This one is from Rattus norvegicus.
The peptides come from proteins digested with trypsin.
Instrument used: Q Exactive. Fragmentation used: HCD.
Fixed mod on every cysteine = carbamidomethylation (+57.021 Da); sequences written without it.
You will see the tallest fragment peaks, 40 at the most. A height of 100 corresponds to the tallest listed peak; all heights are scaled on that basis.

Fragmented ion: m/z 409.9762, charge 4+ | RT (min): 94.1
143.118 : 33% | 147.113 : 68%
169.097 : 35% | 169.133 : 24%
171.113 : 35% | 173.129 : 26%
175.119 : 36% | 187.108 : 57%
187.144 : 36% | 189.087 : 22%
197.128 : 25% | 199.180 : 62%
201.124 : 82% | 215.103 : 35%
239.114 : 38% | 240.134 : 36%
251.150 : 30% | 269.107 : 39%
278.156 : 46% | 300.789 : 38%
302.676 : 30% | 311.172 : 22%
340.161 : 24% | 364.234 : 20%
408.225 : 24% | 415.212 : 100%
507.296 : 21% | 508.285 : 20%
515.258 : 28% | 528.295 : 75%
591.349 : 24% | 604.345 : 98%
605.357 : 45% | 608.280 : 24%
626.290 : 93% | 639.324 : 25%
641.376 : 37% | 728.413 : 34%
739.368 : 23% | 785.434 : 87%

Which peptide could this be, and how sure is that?
TTHTGQILGSLIHMK - very strong

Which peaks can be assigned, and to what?
y1 = 147.113, y2 = 278.156, b3 = 340.161, int. LIH = 364.234, y3 = 415.212, y4 = 528.295, b6-H2O = 608.280, b6 = 626.290, y5 = 641.376, y6 = 728.413, b7 = 739.368, y7 = 785.434